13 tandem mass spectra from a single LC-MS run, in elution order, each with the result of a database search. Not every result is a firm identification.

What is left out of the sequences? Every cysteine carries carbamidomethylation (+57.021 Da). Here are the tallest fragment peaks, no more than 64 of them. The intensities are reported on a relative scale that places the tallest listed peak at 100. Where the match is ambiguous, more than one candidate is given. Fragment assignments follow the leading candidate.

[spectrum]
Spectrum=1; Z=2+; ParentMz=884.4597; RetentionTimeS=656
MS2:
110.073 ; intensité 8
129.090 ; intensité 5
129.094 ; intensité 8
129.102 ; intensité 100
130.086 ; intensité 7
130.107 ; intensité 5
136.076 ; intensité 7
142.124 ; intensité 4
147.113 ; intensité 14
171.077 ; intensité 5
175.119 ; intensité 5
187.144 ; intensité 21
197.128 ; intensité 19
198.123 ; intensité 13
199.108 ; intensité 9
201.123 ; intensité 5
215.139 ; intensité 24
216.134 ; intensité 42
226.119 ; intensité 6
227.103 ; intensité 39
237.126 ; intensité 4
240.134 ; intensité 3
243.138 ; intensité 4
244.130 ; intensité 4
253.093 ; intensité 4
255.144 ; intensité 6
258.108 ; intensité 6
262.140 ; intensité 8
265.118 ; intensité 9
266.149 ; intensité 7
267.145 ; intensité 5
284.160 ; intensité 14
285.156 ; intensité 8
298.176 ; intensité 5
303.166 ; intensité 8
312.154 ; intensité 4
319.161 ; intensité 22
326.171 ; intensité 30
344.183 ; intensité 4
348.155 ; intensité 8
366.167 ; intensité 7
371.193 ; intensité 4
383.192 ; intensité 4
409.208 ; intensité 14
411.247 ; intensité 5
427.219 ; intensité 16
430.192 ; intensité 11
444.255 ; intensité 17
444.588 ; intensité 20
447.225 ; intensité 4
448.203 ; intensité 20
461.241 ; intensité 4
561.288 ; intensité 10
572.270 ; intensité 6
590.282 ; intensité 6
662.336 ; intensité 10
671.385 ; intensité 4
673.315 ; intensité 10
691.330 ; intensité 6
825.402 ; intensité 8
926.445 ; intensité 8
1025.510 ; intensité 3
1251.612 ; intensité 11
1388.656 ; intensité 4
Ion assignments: y1-H2O at 129.10, y1-NH3 at 130.09, y1-H2O 13C at 130.11, y1 at 147.11, y2-H2O at 244.13, y2 at 262.14, a3 at 298.18, b3 at 326.17, b7 at 825.40, b8 at 926.45
Likeliest peptide: (pyro)-QTLEQEITLIPEQDK
Conf.: very low, 25%
Alternative assignments: none of these (moderate, 75%)
Precursor neutral mass: 1766.905 Da

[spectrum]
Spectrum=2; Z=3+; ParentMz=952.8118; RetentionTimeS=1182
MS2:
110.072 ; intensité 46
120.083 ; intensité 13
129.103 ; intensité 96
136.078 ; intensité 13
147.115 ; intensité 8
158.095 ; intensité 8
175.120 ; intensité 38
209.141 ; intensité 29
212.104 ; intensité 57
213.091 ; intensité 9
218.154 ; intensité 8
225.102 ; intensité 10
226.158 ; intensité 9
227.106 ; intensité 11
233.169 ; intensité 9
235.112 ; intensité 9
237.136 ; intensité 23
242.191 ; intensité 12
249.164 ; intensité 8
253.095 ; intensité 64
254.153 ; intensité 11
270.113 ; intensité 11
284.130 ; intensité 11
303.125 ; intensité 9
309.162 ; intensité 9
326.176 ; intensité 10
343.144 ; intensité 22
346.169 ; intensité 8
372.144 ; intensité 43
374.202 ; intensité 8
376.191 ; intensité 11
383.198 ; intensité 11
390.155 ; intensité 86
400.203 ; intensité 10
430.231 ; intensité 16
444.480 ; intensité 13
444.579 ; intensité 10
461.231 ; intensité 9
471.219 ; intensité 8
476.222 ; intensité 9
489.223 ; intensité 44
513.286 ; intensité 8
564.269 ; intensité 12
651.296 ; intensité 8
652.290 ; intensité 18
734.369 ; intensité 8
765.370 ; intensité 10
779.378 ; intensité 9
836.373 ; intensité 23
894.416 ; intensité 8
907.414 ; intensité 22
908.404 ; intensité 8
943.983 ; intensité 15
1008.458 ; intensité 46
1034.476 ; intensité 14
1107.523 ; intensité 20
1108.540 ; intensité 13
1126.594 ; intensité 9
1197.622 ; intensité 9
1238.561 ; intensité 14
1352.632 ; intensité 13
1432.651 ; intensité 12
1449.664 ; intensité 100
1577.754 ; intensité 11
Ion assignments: no assignments
Likeliest peptide: not identified
Precursor neutral mass: 2855.414 Da

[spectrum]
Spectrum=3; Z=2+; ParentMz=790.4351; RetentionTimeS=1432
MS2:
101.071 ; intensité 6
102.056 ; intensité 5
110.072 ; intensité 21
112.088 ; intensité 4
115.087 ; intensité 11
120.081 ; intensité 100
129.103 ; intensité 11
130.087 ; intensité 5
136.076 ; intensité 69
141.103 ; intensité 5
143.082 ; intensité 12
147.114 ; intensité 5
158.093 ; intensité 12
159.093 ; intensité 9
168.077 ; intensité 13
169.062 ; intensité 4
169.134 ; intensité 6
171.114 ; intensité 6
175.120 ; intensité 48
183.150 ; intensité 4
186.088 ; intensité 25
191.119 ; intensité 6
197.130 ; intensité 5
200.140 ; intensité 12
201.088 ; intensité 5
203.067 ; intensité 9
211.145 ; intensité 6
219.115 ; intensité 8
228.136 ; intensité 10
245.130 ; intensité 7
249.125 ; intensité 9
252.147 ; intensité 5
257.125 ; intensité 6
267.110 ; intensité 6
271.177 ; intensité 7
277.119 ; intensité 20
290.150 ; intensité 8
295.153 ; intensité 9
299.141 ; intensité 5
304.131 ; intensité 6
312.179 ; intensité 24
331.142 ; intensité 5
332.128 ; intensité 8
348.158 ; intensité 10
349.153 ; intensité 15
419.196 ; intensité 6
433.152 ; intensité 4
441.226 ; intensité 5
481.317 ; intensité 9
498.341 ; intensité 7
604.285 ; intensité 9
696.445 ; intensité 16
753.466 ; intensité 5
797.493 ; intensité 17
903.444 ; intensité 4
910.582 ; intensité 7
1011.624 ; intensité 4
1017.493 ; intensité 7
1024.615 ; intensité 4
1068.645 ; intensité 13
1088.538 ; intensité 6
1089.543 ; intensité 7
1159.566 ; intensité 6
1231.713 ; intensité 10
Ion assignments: no assignments
Likeliest peptide: no reliable match
Precursor neutral mass: 1578.856 Da
A peptide near this m/z would explain some peaks: AAFEAANIWYEHR (2+), giving b2 at 143.08, y1 at 175.12, b3 at 290.15, y2 at 312.18, y4 at 604.29, y6 at 903.44, y7 at 1017.49, y9 at 1159.57

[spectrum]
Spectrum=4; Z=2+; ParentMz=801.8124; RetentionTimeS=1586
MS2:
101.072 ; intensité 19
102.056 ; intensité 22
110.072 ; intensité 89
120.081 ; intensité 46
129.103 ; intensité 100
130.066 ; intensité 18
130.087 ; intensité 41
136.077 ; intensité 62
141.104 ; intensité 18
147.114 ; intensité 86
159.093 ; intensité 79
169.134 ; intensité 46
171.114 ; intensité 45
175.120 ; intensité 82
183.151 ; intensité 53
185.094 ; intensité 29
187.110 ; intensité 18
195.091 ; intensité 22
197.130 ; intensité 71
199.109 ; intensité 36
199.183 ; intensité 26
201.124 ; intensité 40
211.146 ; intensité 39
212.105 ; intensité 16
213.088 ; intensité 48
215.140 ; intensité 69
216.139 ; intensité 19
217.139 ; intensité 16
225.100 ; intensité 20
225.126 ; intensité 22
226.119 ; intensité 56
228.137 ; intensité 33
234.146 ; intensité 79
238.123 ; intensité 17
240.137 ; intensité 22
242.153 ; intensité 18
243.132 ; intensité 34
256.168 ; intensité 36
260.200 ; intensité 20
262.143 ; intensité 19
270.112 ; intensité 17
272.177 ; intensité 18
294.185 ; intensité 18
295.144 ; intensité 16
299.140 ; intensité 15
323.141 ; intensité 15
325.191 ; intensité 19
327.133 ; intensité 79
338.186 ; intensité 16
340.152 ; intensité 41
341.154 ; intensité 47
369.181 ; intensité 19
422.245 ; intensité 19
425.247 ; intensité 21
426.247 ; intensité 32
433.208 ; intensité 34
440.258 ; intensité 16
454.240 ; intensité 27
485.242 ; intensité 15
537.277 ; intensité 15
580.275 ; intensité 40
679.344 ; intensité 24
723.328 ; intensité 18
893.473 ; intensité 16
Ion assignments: no assignments
Likeliest peptide: unidentified
Precursor neutral mass: 1601.610 Da

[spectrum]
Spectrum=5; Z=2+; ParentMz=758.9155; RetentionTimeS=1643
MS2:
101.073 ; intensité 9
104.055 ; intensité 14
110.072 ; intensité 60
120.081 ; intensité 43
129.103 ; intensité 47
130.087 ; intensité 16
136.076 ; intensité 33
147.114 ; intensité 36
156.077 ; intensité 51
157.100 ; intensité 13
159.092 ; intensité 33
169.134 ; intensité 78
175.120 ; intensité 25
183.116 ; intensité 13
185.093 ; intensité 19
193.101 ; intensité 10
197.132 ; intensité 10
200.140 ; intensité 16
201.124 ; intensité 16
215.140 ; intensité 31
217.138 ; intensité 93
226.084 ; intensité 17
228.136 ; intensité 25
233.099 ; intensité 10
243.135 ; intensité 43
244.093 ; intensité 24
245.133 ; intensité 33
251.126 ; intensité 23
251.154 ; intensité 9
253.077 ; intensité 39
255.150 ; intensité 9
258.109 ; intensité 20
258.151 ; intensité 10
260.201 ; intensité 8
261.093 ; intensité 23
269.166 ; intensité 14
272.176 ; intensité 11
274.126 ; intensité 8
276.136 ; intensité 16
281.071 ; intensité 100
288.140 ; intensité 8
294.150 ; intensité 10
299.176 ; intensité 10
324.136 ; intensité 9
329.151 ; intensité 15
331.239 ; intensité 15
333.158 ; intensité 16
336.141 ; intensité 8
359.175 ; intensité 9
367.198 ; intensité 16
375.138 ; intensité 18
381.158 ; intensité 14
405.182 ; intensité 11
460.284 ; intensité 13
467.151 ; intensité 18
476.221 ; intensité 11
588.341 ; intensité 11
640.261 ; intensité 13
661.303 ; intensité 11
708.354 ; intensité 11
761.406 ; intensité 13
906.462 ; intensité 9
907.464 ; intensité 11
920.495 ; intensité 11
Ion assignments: no assignments
Likeliest peptide: unknown
Precursor neutral mass: 1515.816 Da

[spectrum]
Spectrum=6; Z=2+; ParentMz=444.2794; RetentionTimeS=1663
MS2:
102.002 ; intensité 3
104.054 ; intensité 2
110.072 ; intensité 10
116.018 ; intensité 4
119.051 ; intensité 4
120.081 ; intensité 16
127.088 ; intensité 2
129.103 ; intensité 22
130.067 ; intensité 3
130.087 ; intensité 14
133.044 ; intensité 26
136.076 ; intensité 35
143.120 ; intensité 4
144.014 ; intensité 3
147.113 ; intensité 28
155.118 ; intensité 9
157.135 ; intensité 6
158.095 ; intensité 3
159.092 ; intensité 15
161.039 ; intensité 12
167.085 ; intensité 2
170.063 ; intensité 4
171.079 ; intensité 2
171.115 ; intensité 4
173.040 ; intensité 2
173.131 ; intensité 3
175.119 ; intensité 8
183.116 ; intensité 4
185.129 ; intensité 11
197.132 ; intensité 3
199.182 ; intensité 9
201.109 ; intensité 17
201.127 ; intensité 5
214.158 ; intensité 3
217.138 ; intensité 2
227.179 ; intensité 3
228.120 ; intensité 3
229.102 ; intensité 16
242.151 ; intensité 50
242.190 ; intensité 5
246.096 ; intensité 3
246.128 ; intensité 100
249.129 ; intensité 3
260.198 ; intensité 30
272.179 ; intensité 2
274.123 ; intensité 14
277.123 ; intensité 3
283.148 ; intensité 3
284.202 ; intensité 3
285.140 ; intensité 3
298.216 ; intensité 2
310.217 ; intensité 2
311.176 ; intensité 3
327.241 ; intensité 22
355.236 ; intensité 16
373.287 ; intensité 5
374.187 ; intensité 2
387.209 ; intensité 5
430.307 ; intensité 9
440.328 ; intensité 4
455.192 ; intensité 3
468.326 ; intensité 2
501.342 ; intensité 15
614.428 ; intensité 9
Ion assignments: y1-H2O at 129.10, y1-NH3 at 130.09, a1 at 133.04, y1 at 147.11, y2-H2O at 242.19, a2 at 246.13, y2 at 260.20, b2 at 274.12, int LLQ at 355.24, y3 at 373.29, b3 at 387.21, y4 at 501.34, y5 at 614.43
Likeliest peptide: CLLQLLK
Conf.: moderate, 80%
Alternative assignments: none of these (very low, 20%)
Precursor neutral mass: 886.544 Da

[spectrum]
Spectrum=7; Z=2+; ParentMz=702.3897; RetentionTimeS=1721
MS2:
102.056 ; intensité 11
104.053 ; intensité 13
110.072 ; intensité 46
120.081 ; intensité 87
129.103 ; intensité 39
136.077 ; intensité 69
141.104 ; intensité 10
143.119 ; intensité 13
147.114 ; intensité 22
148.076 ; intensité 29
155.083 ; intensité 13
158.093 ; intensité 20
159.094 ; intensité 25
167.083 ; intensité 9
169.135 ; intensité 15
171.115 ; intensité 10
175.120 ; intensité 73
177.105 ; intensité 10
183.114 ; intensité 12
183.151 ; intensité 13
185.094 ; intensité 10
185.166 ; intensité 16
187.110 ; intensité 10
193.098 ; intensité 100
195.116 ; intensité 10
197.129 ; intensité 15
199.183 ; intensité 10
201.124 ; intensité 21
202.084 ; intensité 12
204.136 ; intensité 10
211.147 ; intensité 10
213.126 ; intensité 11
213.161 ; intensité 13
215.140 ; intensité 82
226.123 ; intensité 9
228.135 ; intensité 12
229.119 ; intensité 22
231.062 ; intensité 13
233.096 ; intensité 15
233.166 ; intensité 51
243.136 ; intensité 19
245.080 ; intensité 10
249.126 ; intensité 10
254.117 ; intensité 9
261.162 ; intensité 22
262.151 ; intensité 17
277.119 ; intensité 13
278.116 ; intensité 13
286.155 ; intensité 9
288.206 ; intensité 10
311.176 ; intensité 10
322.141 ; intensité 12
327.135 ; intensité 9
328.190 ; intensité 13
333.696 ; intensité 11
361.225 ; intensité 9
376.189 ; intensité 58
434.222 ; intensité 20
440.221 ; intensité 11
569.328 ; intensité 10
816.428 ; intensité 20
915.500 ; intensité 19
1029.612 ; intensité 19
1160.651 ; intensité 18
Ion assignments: E immonium at 102.06, F immonium at 120.08, y1-NH3 at 158.09, y1 at 175.12, a2 at 233.17, b2 at 261.16, y2 at 262.15, int DIV at 328.19, b3 at 376.19, y8 at 816.43, y9 at 915.50
Likeliest peptide: FIDIVIGTGPESR
Conf.: moderate, 70%
Alternative assignments: none of these (very low, 30%)
Precursor neutral mass: 1402.765 Da

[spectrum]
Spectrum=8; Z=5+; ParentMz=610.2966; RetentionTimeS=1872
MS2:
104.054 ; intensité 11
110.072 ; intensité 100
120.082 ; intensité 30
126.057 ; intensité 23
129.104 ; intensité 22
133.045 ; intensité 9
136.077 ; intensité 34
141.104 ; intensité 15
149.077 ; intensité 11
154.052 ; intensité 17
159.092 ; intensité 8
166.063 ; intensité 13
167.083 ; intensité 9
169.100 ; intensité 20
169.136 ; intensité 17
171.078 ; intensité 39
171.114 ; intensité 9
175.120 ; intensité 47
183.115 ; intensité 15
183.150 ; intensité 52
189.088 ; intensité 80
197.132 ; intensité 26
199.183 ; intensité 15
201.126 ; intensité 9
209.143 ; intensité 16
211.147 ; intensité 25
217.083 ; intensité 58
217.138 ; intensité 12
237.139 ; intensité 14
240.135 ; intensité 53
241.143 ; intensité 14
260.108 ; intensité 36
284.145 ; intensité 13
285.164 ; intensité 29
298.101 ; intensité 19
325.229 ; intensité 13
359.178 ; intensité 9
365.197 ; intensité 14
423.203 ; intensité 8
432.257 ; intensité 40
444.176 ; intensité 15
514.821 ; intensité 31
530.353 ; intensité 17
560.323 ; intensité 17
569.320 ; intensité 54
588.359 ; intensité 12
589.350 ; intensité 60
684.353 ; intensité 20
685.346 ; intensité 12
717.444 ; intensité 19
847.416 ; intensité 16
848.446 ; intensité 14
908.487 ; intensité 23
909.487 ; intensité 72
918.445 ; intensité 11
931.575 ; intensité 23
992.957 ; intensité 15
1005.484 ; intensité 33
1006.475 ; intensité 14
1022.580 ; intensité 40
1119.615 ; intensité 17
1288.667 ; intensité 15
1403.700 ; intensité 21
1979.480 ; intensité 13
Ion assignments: no assignments
Likeliest peptide: no confident match
Precursor neutral mass: 3046.447 Da

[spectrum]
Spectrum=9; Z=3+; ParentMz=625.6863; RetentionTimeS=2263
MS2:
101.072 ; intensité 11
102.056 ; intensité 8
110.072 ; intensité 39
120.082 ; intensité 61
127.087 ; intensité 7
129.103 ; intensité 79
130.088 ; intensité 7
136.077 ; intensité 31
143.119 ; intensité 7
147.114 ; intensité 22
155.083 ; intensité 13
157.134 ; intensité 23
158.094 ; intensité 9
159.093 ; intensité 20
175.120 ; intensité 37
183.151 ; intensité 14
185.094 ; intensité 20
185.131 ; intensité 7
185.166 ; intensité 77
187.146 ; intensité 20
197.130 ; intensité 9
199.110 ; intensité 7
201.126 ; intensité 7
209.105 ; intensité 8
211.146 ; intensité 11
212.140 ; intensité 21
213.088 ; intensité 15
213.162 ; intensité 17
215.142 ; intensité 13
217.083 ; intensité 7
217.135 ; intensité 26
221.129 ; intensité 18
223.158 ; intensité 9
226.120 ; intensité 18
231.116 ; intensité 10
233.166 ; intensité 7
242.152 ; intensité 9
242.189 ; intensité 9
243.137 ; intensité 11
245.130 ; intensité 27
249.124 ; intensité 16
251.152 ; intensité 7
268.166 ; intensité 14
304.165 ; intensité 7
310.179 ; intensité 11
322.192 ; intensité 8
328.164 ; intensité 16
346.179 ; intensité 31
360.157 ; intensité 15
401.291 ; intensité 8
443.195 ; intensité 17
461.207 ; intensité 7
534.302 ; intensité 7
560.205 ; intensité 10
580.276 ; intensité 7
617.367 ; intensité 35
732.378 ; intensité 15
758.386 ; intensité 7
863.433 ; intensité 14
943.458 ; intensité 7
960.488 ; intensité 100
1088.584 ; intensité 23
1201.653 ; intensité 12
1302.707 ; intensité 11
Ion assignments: E immonium at 102.06, F immonium at 120.08, y1-NH3 at 158.09, y1 at 175.12, a2 at 185.17, b2 at 213.16, b3-H2O at 310.18, int PFT at 346.18, int DPF at 360.16, y3 at 401.29, int DPFT at 461.21, int PMDSE at 560.21, y5 at 617.37, y7 at 863.43, y8-NH3 at 943.46, y8 at 960.49, y9 at 1088.58, y10 at 1201.65, y11 at 1302.71
Likeliest peptide: VIDPFTIKPMDSELLR at M+1
Conf.: high, 90%
Elemental formula: C85H140N20O25S
Explained intensity: 42%
Cleavages seen: 9 of 15
Precursor neutral mass: 1874.037 Da (M+1 peak)

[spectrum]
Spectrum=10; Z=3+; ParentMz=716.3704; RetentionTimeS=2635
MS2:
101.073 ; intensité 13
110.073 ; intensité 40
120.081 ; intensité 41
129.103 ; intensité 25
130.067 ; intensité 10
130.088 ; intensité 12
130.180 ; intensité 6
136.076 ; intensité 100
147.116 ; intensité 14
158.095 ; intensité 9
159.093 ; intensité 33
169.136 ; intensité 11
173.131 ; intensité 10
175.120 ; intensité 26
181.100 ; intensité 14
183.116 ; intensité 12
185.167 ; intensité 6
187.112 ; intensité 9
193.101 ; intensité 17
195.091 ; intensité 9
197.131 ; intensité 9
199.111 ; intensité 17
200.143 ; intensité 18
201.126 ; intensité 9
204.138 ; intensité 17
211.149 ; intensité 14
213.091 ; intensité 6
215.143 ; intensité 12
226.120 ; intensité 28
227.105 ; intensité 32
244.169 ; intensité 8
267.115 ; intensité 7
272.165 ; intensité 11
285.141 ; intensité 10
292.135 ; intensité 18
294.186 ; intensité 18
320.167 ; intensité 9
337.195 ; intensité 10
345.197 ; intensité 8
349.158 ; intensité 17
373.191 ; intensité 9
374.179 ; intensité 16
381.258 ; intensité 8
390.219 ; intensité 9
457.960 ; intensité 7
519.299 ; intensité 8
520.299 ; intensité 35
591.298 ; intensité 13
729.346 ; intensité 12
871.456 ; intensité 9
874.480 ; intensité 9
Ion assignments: no assignments
Likeliest peptide: unidentified
Precursor neutral mass: 2146.089 Da

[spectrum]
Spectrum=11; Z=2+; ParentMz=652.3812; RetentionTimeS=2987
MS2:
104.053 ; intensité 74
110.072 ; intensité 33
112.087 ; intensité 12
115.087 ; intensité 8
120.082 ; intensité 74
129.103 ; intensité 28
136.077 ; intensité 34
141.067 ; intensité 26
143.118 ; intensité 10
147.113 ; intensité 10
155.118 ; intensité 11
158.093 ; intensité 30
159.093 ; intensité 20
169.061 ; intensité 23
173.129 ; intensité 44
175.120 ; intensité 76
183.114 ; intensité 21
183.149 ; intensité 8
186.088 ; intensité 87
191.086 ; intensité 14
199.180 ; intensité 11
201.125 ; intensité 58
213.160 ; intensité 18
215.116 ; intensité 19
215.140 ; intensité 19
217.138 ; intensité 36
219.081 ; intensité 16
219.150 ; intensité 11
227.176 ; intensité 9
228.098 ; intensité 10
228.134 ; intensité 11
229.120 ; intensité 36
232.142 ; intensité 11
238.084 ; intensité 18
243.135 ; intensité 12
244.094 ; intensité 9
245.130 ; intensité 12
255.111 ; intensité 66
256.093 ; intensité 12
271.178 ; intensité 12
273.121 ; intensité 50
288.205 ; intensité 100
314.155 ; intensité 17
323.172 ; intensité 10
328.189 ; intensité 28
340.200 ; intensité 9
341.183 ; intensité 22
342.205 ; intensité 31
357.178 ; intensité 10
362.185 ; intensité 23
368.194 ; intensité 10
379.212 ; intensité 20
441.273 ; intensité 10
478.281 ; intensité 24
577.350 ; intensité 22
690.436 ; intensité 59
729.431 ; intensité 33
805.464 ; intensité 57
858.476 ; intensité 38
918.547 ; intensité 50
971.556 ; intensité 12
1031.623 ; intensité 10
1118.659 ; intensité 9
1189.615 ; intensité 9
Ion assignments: no assignments
Likeliest peptide: unassigned
Precursor neutral mass: 1302.748 Da

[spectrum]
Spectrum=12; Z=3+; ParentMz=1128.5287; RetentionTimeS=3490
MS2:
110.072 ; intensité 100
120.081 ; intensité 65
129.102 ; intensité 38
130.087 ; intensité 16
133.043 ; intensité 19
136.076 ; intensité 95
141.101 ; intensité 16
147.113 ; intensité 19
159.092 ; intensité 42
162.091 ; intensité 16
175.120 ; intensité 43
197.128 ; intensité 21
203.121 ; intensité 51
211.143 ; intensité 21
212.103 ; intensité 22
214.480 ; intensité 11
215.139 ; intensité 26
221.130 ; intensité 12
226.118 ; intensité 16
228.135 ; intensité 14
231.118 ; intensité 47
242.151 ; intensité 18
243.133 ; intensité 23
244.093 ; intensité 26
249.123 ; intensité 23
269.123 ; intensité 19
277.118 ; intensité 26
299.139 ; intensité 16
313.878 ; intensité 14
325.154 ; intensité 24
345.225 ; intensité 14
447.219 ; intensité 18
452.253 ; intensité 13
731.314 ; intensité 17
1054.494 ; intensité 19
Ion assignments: no assignments
Likeliest peptide: no confident match
Precursor neutral mass: 3382.564 Da

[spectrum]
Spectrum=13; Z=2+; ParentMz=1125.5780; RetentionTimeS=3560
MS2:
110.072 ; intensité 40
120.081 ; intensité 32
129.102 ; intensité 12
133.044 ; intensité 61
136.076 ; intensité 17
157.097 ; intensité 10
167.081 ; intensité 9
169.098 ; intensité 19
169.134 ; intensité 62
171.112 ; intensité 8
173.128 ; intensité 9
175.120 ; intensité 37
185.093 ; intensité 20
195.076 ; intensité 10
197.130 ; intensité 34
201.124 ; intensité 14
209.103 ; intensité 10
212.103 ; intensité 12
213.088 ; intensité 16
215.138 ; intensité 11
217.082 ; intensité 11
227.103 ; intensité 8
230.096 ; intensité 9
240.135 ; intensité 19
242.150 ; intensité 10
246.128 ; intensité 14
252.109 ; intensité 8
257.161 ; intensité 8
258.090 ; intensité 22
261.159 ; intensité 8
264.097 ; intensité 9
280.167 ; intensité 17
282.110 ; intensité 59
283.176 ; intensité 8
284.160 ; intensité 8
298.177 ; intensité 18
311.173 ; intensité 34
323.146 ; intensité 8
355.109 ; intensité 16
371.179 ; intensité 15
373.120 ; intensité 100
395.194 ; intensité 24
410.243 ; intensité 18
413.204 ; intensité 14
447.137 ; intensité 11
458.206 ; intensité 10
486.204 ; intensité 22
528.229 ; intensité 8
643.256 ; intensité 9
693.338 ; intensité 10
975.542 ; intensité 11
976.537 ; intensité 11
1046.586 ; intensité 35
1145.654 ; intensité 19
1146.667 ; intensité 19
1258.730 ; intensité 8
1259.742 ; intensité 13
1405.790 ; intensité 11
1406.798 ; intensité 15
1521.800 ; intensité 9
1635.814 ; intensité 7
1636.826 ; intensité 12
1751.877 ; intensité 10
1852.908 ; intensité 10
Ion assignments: no assignments
Likeliest peptide: no reliable match
Precursor neutral mass: 2249.141 Da

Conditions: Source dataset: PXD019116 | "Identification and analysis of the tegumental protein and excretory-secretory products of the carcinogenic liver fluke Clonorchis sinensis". Species in the dataset: Rattus norvegicus and Clonorchis sinensis. Proteome characterisation of adult Clonorchis sinensis liver flukes, a carcinogenic parasite, to find excretory-secretory products, tegument proteins and outer surface proteins. Three fractions were each analysed once: 6-h culture supernatant, sequentially extracted tegument, and surface-biotinylated proteins purified by streptavidin. The sample: time: adult stage. Peptides were generated by digestion with trypsin. Acquisition was done on LTQ Orbitrap Elite.